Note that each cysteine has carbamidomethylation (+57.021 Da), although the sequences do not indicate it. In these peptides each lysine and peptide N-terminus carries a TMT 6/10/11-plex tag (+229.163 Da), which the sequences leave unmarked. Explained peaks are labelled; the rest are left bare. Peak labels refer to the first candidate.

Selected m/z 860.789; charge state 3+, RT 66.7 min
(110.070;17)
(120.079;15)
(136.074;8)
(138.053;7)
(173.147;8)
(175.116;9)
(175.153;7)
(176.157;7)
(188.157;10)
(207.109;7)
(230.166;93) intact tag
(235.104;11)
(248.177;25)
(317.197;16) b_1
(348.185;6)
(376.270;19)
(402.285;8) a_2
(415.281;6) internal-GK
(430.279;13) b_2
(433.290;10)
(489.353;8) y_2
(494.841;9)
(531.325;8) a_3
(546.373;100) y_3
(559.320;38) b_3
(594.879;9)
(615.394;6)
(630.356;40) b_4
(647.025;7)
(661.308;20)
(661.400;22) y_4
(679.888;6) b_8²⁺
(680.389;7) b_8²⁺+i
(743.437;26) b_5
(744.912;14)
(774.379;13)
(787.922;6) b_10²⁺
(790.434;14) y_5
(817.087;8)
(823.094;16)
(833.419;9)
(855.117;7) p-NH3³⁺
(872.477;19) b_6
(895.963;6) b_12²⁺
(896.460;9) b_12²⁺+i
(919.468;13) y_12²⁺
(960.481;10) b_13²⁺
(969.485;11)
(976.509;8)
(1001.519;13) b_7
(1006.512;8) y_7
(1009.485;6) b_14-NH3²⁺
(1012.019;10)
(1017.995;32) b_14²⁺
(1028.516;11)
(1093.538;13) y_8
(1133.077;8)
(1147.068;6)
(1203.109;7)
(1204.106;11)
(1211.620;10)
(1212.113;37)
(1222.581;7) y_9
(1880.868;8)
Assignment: SLEAIEEKESSEEN[+0.9840]GKL
Confidence: 99%
Matched intensity: 58%
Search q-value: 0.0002
Protein: Inactive phospholipase C-like protein 1 (Plcl1, Q3USB7)
Protein's organism: Mus musculus
Neutral mass: 2579.345 Da

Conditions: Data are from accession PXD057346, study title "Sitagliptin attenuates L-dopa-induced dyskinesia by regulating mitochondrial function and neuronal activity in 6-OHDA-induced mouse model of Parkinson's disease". Species: Mus musculus. Recorded for this sample: run type: fraction series; material: striatum; mixed conditions: vehicle + L-dopa and sitagliptin + L-dopa; fraction: fraction 01. Proteolysis: trypsin. MS2 spectra: HCD, acquired on Orbitrap Exploris 240.